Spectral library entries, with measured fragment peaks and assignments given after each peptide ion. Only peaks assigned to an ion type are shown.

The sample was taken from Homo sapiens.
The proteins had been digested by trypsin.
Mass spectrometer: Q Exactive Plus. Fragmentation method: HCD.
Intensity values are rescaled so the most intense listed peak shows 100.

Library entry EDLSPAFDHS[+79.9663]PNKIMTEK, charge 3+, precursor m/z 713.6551
mass 102.055; rel 23.6; id a1
mass 110.072; rel 17.3; id imm H
mass 120.081; rel 11.3; id imm F
mass 129.102; rel 60.7; id y1-H2O
mass 130.086; rel 18.6; id y1-NH3
mass 141.102; rel 16.4; id internal PA-CO
mass 147.113; rel 33.4; id y1
mass 157.097; rel 16.4; id internal SP-CO
mass 169.097; rel 28.6; id internal PA
mass 173.128; rel 32.3; id internal LS-CO
mass 183.113; rel 11.5; id internal LS-H2O
mass 185.092; rel 14.8; id internal SP
mass 201.123; rel 34.3; id internal LS
mass 212.103; rel 21.4; id internal PN
mass 217.082; rel 28.6; id a2
mass 227.066; rel 50.4; id b2-H2O
mass 245.077; rel 93.7; id b2
mass 258.145; rel 19.0; id y2-H2O
mass 276.155; rel 17.4; id y2
mass 340.151; rel 28.1; id b3-H2O
mass 358.161; rel 20.9; id b3
mass 377.204; rel 32.7; id y3
mass 427.182; rel 34.3; id b4-H2O
mass 431.192; rel 28.5; id internal PAFD
mass 508.244; rel 34.7; id y4
mass 583.803; rel 20.2; id y10-H3PO4 2+
mass 621.331; rel 21.5; id y5
mass 632.789; rel 14.1; id y10 2+
mass 763.836; rel 12.9; id y12 2+
mass 798.895; rel 100.0; id y14-H3PO4 2+
mass 839.377; rel 15.6; id y14-NH3 2+
mass 842.413; rel 31.9; id y15-H3PO4 2+
mass 847.885; rel 37.7; id y14 2+
mass 891.394; rel 15.1; id y15 2+
mass 960.515; rel 23.0; id y8
Reliability: very high, 99%

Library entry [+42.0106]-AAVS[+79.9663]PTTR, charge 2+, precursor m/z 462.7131
mass 112.087; rel 14.9; id imm R-NH3
mass 157.097; rel 6.3; id a2
mass 158.092; rel 26.0; id y1-NH3
mass 167.081; rel 28.8; id b2-H2O
mass 175.119; rel 64.3; id y1
mass 185.092; rel 47.5; id b2
mass 272.147; rel 61.0; id y5-H3PO4 2+
mass 276.166; rel 7.7; id y2
mass 321.682; rel 12.5; id y6-H3PO4 2+
mass 377.212; rel 9.2; id y3
mass 474.267; rel 90.9; id y4
mass 543.287; rel 100.0; id y5-H3PO4
mass 641.260; rel 9.1; id y5
mass 642.355; rel 37.1; id y6-H3PO4
mass 713.393; rel 25.9; id y7-H3PO4
Reliability: very high, 99%